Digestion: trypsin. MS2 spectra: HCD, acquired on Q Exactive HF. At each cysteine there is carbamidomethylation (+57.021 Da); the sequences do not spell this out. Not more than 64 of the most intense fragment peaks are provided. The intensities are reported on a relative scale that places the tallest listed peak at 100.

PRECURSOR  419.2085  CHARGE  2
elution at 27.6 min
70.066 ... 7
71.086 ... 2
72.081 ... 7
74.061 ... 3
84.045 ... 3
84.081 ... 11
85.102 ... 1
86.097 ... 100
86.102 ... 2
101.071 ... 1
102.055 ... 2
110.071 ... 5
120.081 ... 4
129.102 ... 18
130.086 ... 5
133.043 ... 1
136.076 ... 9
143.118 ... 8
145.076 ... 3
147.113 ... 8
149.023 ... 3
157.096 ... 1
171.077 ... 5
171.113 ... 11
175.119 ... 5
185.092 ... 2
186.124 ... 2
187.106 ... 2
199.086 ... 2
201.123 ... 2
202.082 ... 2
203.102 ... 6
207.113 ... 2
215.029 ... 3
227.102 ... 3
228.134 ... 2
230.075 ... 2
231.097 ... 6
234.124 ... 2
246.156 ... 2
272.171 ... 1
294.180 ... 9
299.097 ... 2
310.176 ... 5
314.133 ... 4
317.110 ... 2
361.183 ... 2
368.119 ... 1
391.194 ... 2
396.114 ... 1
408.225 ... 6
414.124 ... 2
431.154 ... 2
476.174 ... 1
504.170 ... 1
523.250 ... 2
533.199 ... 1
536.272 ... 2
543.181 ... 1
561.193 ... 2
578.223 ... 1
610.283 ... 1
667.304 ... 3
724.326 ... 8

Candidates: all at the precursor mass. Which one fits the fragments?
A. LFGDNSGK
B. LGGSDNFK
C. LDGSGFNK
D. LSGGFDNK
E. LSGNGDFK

B; LGGSDNFK. b and y ion matches: 2 for A, 9 for B, 3 for C, 4 for D and 4 for E.

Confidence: high
Peak annotations: 86.097 (imm(L/I)) | 129.102 (y1-H2O) | 171.113 (b2) | 84.081 (imm(K-NH3)) | 294.180 (y2) | 147.113 (y1) | 143.118 (a2) | 724.326 (y7) | 408.225 (y3) | 130.086 (y1-NH3) | 120.081 (imm(F)) | 667.304 (y6) | 317.110 (internal-SDN) | 391.194 (y3-NH3) | 299.097 (internal-SDN-H2O) | 230.075 (internal-DN) | 523.250 (y4) | 202.082 (internal-GGS) | 228.134 (b3) | 610.283 (y5)